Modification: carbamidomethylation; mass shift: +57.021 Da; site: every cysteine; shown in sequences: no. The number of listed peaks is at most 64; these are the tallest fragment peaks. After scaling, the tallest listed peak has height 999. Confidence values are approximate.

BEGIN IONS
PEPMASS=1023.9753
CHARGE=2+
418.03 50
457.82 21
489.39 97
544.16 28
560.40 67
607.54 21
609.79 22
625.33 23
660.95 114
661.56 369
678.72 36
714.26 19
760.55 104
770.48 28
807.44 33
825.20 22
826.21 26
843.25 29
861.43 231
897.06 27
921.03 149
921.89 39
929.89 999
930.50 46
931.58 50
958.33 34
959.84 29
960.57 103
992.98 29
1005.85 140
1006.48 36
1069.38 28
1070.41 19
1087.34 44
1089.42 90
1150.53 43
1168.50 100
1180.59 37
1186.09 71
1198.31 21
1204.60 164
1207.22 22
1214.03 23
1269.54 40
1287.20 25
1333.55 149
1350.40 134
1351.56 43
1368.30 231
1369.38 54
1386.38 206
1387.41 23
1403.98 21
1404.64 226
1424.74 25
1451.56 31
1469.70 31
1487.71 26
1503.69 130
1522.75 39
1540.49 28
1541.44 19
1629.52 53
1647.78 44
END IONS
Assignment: TSPNGSVAEDEVTVTAAENR (secure)
PTMs: none
Elemental formula: C82H135N25O36
Calculated monoisotopic mass: 2045.9502 Da
Share of listed intensity explained: 69%
Bond coverage: 14 of 19
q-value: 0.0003
Protein: Os01g0698000 protein (Os01g0698000, Q8LJ05)
Protein's organism: Oryza sativa
Residues the ladder does not order: T1-S2, P3-N4, G5-S6, E18-R20
Marked peaks: 929.89 = y18++, 661.56 = y6, 861.43 = y8, 1404.64 = y13, 1386.38 = b14, 1204.60 = y11, 921.03 = y18-H2O++, 1333.55 = y12, 1503.69 = y14, 760.55 = y7, 960.57 = y9, 1168.50 = b12-H2O, 489.39 = y4, 1089.42 = y10, 560.40 = y5, 418.03 = y3, 1647.78 = y16, 1087.34 = b11, 1269.54 = b13-H2O, 958.33 = b10, 1469.70 = b15-H2O, 544.16 = b6, 1069.38 = b11-H2O, 826.21 = b9-NH3, 1487.71 = b15, 625.33 = b7-H2O, 1387.41 = b14 13C, 825.20 = b9-H2O, 714.26 = b8

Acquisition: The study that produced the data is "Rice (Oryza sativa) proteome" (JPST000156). In terms of species, the sample is from Oryza sativa. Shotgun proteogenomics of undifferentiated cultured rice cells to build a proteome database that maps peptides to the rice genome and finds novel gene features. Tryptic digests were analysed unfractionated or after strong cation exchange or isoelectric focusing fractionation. Experimental condition: material: undifferentiated cultured cells; extract: tryptic digest; fraction: IEF fraction 1. The protein sample was treated with trypsin for digestion. The mass spectrometer was LTQ Orbitrap. MS2 resolution: low (0.5 m/z tolerance).